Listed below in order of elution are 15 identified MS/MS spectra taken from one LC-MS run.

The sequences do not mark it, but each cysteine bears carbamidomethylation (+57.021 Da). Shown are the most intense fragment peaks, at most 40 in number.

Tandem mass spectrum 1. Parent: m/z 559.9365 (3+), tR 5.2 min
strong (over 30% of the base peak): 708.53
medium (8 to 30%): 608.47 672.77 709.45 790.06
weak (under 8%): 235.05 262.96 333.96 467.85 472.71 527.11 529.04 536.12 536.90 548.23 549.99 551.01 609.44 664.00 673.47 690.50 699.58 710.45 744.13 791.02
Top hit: VYAEGSHPHEAQQPK
Estimated confidence: 0.90
Chemical formula: C73H108N22O24 | Bonds covered: 5 of 14 | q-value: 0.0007 | From protein: Large ribosomal subunit protein uL13 (rplM, B2UFK1) | Location: 124-138 | Stretches of unproven order: G5-H7, P8-K15
Fragment matches: 235.05 a_2 | 262.96 b_2 | 467.85 y_8++ | 608.47 y_11++ | 672.77 y_12++ | 708.53 y_13++ | 790.06 y_14++

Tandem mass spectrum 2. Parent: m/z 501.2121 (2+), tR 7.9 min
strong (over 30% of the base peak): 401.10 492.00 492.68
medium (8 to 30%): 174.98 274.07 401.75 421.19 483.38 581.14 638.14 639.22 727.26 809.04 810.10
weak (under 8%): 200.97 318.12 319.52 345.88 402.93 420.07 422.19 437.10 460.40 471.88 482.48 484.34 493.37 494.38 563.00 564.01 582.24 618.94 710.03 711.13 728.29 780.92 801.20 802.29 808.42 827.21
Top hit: EAYGCM[Oxidation]VR
Estimated confidence: 0.99
Chemical formula: C40H64N12O14S2 | Bonds covered: 5 of 7 | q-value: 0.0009 | Stretches of unproven order: E1-A2, G4-C5
Fragment matches: 174.98 y_1 | 200.97 b_2 | 274.07 y_2 | 319.52 y_5++ | 401.10 y_6++ | 421.19 y_3 | 422.19 y_3 isotope | 492.00 parent-H2O++ | 563.00 b_5-H2O | 564.01 b_5-H2O isotope | 581.14 y_4 or b_5 | 638.14 y_5 | 639.22 y_5 isotope | 710.03 b_6-H2O | 801.20 y_6 | 802.29 y_6 isotope | 827.21 b_7

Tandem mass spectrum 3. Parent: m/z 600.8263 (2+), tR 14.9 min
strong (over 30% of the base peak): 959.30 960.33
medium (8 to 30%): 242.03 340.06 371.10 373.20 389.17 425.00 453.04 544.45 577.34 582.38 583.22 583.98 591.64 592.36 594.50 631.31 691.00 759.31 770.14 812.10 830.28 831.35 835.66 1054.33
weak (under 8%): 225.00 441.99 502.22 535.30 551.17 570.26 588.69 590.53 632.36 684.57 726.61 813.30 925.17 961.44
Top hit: LQEAQELLEK
Estimated confidence: 0.99
Chemical formula: C52H89N13O19 | Bonds covered: 9 of 9 | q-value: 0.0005 | Stretches of unproven order: none
Fragment matches: 225.00 b_2-NH3 | 242.03 b_2 | 371.10 b_3 | 389.17 y_3 | 425.00 b_4-NH3 | 441.99 b_4 | 502.22 y_4 | 535.30 y_9-H2O++ | 544.45 y_9++ | 570.26 b_5 | 591.64 parent-H2O++ | 631.31 y_5 | 632.36 y_5 isotope | 759.31 y_6 | 830.28 y_7 | 831.35 y_7 isotope | 925.17 b_8 | 959.30 y_8 | 960.33 y_8 isotope | 1054.33 b_9

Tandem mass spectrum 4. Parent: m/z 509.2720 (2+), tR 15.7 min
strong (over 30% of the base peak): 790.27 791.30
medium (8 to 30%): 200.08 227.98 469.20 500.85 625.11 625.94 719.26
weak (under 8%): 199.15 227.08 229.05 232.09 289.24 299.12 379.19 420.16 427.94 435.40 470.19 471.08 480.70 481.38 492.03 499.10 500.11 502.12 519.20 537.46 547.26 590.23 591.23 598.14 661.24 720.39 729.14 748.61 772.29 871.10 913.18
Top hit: NIAEAVMAAK
Estimated confidence: 0.99
Chemical formula: C43H76N12O14S | Bonds covered: 7 of 9 | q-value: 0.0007 | From protein: Elongation factor G (fusA, A0A2N4TKK0) | Location: 696-705 | Stretches of unproven order: N1-I2
Fragment matches: 200.08 a_2 or y_2-H2O | 227.98 b_2 | 289.24 y_3 | 299.12 b_3 | 420.16 y_4 | 427.94 b_4 | 499.10 b_5 | 502.12 y_5-NH3 | 519.20 y_5 | 590.23 y_6 | 591.23 y_6 isotope | 598.14 b_6 | 719.26 y_7 | 720.39 y_7 isotope | 729.14 b_7 | 790.27 y_8 | 791.30 y_8 isotope | 871.10 b_9

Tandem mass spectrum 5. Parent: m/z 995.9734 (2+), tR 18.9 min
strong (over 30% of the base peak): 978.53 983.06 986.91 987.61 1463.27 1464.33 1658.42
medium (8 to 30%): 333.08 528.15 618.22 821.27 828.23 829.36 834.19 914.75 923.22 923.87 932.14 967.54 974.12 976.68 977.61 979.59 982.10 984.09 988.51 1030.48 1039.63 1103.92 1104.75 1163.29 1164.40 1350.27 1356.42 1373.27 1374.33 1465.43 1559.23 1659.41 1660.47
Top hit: KAVNDNWGNGTSEWVWK
Estimated confidence: 0.99
Chemical formula: C90H127N25O27 | Bonds covered: 7 of 16 | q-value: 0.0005 | Stretches of unproven order: A2-D5, N6-W7, G8-T11, S12-E13, W16-K17
Fragment matches: 333.08 y_2 | 528.15 b_5 | 618.22 y_4 | 828.23 b_7 | 834.19 y_6 | 932.14 y_16++ | 982.10 b_9-NH3 | 986.91 parent-H2O++ | 987.61 parent-NH3++ | 1163.29 y_10 | 1164.40 y_10 isotope | 1356.42 b_13-NH3 | 1373.27 b_13 | 1374.33 b_13 isotope | 1463.27 y_12 | 1464.33 y_12 isotope | 1559.23 b_14 | 1658.42 b_15 | 1659.41 b_15 isotope

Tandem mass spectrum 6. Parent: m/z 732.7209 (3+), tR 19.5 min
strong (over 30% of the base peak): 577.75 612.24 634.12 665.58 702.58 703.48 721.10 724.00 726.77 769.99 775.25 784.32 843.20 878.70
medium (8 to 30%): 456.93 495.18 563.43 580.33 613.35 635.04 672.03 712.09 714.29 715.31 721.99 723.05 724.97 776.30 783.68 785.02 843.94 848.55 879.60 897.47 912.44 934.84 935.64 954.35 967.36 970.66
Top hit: QGAALAFAHGFNVHYGAVIPR
Estimated confidence: 0.90
Chemical formula: C102H150N30O25 | Bonds covered: 9 of 20 | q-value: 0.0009 | From protein: Ketol-acid reductoisomerase (NADP(+)) (ilvC, B2U7S3) | Location: 99-119 | Stretches of unproven order: Q1-A3, F7-H9, G10-F11, N12-V13, G16-R21
Fragment matches: 456.93 y_8++ | 495.18 b_6-NH3 | 563.43 y_10++ | 612.24 y_6 | 613.35 y_6 isotope | 665.58 y_12++ | 726.77 parent-H2O+++ | 775.25 y_7 | 776.30 y_7 isotope | 843.20 y_15++ | 878.70 y_16++ | 897.47 b_18-H2O++ | 912.44 y_8 | 934.84 y_17++ | 970.66 y_18++

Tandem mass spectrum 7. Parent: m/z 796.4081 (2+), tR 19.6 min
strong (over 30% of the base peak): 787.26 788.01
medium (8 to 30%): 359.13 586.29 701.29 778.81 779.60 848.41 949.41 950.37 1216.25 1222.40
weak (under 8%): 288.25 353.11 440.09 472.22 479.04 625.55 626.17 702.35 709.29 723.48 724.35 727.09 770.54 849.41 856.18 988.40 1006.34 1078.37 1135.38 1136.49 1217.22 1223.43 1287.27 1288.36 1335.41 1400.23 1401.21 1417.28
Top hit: QQLSGETFDNLAIR
Estimated confidence: 0.99
Chemical formula: C68H110N20O24 | Bonds covered: 10 of 13 | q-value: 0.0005 | Stretches of unproven order: Q1-L3, I13-R14
Fragment matches: 288.25 y_2 | 353.11 b_3-NH3 | 359.13 y_3 | 440.09 b_4-NH3 | 472.22 y_4 | 586.29 y_5 | 626.17 b_6-NH3 | 701.29 y_6 | 702.35 y_6 isotope | 787.26 parent-H2O++ | 848.41 y_7 | 849.41 y_7 isotope | 949.41 y_8 | 950.37 y_8 isotope | 988.40 b_9-H2O | 1006.34 b_9 | 1078.37 y_9 | 1135.38 y_10 | 1136.49 y_10 isotope | 1222.40 y_11 | 1223.43 y_11 isotope

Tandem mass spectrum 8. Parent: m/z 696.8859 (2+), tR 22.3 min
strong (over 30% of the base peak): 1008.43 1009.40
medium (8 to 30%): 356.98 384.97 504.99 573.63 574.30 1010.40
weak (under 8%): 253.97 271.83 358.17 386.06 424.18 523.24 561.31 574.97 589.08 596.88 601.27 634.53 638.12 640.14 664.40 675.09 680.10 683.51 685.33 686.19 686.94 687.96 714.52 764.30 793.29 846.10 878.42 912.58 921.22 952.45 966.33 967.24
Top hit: LSAIPFYNAQLR
Estimated confidence: 0.99
Chemical formula: C65H101N17O17 | Bonds covered: 3 of 11 | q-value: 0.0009 | Stretches of unproven order: L1-A3, P5-Y7, N8-R12
Fragment matches: 253.97 b_3-H2O | 384.97 b_4 | 386.06 b_4 isotope | 504.99 y_8++ | 561.31 y_9++ | 601.27 y_5 | 1008.43 y_8 | 1009.40 y_8 isotope

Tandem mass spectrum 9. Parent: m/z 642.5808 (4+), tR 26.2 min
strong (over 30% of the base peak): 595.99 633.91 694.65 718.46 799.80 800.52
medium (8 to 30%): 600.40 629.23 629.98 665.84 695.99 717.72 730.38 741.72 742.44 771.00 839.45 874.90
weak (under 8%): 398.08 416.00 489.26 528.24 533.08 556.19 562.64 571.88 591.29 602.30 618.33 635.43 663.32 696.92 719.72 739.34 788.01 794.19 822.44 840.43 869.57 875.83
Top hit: GLSSAASAANAAIDHVRDWVLGSNGK
Estimated confidence: 0.90
Chemical formula: C109H175N35O37 | Bonds covered: 4 of 25 | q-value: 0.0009 | From protein: Malate dehydrogenase (mdh, A0A2N4TMT4) | Location: 238-263 | Stretches of unproven order: G1-L2, S4-A6, S7-N10, A11-K26
Fragment matches: 694.65 y_20+++ | 718.46 y_21+++ or b_16++ | 741.72 y_13++ or y_22+++ | 771.00 y_23+++ | 799.80 y_24+++ | 869.57 y_16++

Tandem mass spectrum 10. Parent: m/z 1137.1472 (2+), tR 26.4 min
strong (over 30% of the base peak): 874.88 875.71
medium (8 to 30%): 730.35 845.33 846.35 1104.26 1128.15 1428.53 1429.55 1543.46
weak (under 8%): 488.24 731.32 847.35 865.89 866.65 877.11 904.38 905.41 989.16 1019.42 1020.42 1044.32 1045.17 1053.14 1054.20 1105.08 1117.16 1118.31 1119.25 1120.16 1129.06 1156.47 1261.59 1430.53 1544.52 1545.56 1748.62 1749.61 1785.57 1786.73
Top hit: APQIDPILLRPVDDLELTVR
Estimated confidence: 0.90
Chemical formula: C102H173N27O31 | Bonds covered: 7 of 19 | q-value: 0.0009 | From protein: DNA-directed RNA polymerase subunit alpha (rpoA, B2UEJ3) | Location: 244-263 | Stretches of unproven order: A1-P2, I4-D5, P6-R10, P11-D13, L15-E16, L17-R20
Fragment matches: 488.24 y_4 | 730.35 y_6 | 731.32 y_6 isotope | 845.33 y_7 | 846.35 y_7 isotope | 874.88 y_15++ | 989.16 y_17++ | 1053.14 y_18++ | 1128.15 parent-H2O++ | 1156.47 y_10 | 1428.53 b_13 | 1429.55 b_13 isotope | 1543.46 b_14 | 1544.52 b_14 isotope | 1748.62 y_15

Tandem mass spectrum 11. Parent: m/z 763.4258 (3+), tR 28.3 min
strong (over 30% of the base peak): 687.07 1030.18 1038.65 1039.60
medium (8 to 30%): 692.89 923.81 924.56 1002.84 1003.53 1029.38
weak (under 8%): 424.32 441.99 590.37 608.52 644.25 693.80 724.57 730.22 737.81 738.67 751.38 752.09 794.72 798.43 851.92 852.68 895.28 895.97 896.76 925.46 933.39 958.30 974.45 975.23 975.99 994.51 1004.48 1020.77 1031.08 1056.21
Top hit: VIAGTGSDIYSAITGAIGALRGPK
Estimated confidence: 0.90
Chemical formula: C101H170N28O32 | Bonds covered: 5 of 23 | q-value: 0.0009 | From protein: Citrate synthase (prpC, A0A2P4RE38) | Location: 211-234 | Stretches of unproven order: V1-I2, G6-S7, D8-K24
Fragment matches: 692.89 y_22+++ | 851.92 y_17++ | 923.81 y_19++ | 974.45 y_20++ | 1003.53 y_21++ | 1038.65 y_22++

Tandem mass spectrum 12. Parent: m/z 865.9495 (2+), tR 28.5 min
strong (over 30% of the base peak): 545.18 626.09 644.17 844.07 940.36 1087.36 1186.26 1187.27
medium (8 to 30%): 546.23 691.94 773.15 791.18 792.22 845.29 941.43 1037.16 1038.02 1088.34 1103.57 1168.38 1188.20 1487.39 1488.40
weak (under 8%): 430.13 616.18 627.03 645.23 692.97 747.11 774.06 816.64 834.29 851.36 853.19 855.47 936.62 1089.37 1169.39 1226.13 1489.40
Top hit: AGWDTIFAPQVPGFPK
Estimated confidence: 0.90
Chemical formula: C84H119N19O21 | Bonds covered: 2 of 15 | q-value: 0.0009 | From protein: Acetylornithine aminotransferase (argD, A0A9Q2H5N8) | Location: 148-163 | Stretches of unproven order: A1-F7, A8-V11, P12-K16
Fragment matches: 545.18 y_5 | 546.23 y_5 isotope | 616.18 a_6 | 626.09 b_6-H2O | 627.03 b_6-H2O isotope | 644.17 y_6 or b_6 | 773.15 b_7-H2O | 791.18 b_7 | 792.22 b_7 isotope | 834.29 a_8 | 851.36 y_8-H2O | 940.36 y_9 | 941.43 y_9 isotope | 1087.36 y_10 or b_10 | 1168.38 b_11-H2O | 1186.26 b_11 | 1187.27 b_11 isotope

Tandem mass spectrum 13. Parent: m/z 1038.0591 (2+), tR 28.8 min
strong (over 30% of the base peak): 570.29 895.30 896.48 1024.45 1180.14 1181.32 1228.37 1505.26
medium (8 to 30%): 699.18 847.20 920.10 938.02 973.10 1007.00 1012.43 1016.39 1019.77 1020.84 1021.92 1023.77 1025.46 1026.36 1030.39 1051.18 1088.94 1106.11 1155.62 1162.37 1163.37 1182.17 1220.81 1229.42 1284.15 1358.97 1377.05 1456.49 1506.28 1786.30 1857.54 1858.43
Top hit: LALSAYLDGFEPVEPALAAK
Estimated confidence: 0.90
Chemical formula: C97H151N21O29 | Bonds covered: 7 of 19 | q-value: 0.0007 | Stretches of unproven order: L1-Y6, L7-D8, G9-F10, P12-V13, P15-A18, A19-K20
Fragment matches: 570.29 y_6 | 699.18 y_7 | 847.20 b_8 | 895.30 y_9 | 896.48 y_9 isotope | 1024.45 y_10 | 1025.46 y_10 isotope | 1051.18 b_10 | 1162.37 b_11-H2O | 1163.37 b_11-H2O isotope | 1180.14 b_11 | 1181.32 b_11 isotope | 1228.37 y_12 | 1229.42 y_12 isotope | 1456.49 y_14 | 1505.26 b_14 | 1506.28 b_14 isotope | 1857.54 b_18

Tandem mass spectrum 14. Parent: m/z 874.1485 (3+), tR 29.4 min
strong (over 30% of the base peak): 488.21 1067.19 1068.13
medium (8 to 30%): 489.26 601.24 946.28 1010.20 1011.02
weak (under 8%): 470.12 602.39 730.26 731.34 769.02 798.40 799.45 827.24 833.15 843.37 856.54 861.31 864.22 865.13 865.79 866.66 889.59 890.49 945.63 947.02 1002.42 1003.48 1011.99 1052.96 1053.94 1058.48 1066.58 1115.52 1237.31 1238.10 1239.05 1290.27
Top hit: IAAGEMLGKDQPVILQLLEIPDEK
Estimated confidence: 0.90
Chemical formula: C117H198N28O37S | Bonds covered: 7 of 23 | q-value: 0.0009 | From protein: Malate dehydrogenase (mdh, B2U705) | Location: 25-48 | Stretches of unproven order: I1-L15, D22-K24
Fragment matches: 488.21 y_4 | 489.26 y_4 isotope | 601.24 y_5 | 602.39 y_5 isotope | 730.26 y_6 | 731.34 y_6 isotope | 769.02 b_15++ | 833.15 b_16++ | 843.37 y_7 | 889.59 b_17++ | 946.28 b_18++ | 1011.02 b_19++ | 1066.58 y_9-H2O | 1067.19 b_20++ | 1115.52 b_21++

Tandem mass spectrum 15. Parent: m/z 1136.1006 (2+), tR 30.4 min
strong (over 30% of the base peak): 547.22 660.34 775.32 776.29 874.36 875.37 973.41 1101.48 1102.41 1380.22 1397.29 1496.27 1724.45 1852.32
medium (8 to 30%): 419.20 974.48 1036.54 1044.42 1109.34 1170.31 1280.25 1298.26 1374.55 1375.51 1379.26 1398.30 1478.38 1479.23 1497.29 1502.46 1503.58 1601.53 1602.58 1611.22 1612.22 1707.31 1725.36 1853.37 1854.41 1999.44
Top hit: SIANGNIVQCIGAVVDIQFPR
Estimated confidence: 0.99
Chemical formula: C99H163N29O30S | Bonds covered: 12 of 20 | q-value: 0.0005 | From protein: ATP synthase subunit beta (atpD, A0AAW4QE12) | Location: 2-22 | Stretches of unproven order: S1-I2, A3-I7, C10-I11, F19-R21
Fragment matches: 419.20 y_3 | 547.22 y_4 | 660.34 y_5 | 775.32 y_6 | 776.29 y_6 isotope | 874.36 y_7 | 875.37 y_7 isotope | 973.41 y_8 | 974.48 y_8 isotope | 1036.54 y_19++ | 1044.42 y_9 | 1101.48 y_10 | 1102.41 y_10 isotope | 1170.31 b_11 | 1374.55 y_12 | 1375.51 y_12 isotope | 1502.46 y_13 | 1503.58 y_13 isotope | 1601.53 y_14 | 1602.58 y_14 isotope

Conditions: Microbial isolates from water of two industrial radionuclide storage pools were cultured and identified by tandem mass spectrometry proteotyping (phylopeptidomics). Each isolate proteome was analysed to determine its taxonomy, with no experimental comparison between conditions. Protease for the digest: trypsin. The peptides were measured on LTQ Orbitrap. The fragment scans are low resolution (about ±0.5 m/z).